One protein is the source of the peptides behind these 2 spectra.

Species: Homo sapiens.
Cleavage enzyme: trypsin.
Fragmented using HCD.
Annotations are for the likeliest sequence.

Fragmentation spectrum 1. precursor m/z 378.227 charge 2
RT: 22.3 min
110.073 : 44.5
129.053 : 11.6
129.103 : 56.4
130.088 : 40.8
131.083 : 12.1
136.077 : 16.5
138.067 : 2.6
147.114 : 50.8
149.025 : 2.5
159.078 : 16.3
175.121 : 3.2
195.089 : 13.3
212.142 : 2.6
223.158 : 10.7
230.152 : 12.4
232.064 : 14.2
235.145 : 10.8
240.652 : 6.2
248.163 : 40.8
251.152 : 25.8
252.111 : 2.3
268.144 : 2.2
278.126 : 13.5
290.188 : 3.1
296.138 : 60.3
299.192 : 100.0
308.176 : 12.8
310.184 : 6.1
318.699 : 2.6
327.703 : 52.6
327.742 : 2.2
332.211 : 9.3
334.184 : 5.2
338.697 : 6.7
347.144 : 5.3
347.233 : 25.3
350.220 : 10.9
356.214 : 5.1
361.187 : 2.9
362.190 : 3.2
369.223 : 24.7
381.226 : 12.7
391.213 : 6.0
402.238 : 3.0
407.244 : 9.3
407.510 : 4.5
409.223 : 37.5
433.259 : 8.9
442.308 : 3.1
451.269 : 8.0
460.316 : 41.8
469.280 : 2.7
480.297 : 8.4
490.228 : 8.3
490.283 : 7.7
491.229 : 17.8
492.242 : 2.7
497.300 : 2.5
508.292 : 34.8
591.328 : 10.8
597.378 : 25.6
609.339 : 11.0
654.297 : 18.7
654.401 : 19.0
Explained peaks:
147.114 → y1+ +K
248.163 → y2+ +T
347.233 → y3+ +V
460.316 → y4+ +L
597.378 → y5+ +H
299.192 → y5++
654.401 → y6+ +G
327.703 → y6++
159.078 → b2+ +TG
296.138 → b3+ +H
409.223 → b4+ +L
508.292 → b5+ +V
609.339 → b6+ +T
129.103 → y1-H2O+
130.088 → y1-NH3+
230.152 → y2-H2O+
442.308 → y4-H2O+
290.188 → y5-H2O++
318.699 → y6-H2O++
278.126 → b3-H2O+
391.213 → b4-H2O+
490.283 → b5-H2O+
591.328 → b6-H2O+
131.083 → a2+
268.144 → a3+
381.226 → a4+
480.297 → a5+
369.223 → parent-H2O++
195.089 → int. GH
223.158 → int. HL-CO
251.152 → int. HL
308.176 → int. GHL
350.220 → int. HLV
407.244 → int. GHLV
451.269 → int. HLVT
110.073 → imm(H)
Peptide: TGHLVTK (near certain, 99%)

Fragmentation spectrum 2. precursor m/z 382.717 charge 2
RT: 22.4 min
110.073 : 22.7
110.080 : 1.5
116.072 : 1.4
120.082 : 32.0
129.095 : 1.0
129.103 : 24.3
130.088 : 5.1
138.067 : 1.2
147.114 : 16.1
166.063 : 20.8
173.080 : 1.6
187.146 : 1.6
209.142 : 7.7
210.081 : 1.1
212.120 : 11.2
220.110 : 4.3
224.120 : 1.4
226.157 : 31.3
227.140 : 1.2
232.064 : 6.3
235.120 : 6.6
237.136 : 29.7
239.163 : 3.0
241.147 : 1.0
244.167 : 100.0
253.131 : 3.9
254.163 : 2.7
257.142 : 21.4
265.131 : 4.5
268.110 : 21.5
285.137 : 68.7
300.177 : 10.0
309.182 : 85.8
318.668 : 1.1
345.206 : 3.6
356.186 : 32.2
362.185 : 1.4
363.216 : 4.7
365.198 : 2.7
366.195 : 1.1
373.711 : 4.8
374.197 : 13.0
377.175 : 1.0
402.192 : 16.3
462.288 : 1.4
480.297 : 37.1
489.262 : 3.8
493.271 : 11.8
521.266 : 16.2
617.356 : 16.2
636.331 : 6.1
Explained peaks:
147.114 → y1+ +K
244.167 → y2+ +P
480.297 → y4+ +VH
617.356 → y5+ +H
309.182 → y5++
285.137 → b2+ +FH
521.266 → b4+ +VH
129.103 → y1-H2O+
130.088 → y1-NH3+
226.157 → y2-H2O+
227.140 → y2-NH3+
363.216 → y3-H2O+
462.288 → y4-H2O+
366.195 → b3-H2O+
257.142 → a2+
493.271 → a4+
373.711 → parent-H2O++
209.142 → int. HV-CO
235.120 → int. HP
237.136 → int. HV
374.197 → int. HVH
110.073 → imm(H)
120.082 → imm(F)
Peptide: FHVHPK (very likely, 90%)

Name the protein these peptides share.
Protocadherin alpha-C1 (PCDHAC1, Q9H158).

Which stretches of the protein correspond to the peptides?
FHVHPK (284-289), TGHLVTK (576-582).

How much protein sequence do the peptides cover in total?
13 of its 963 residues (1%).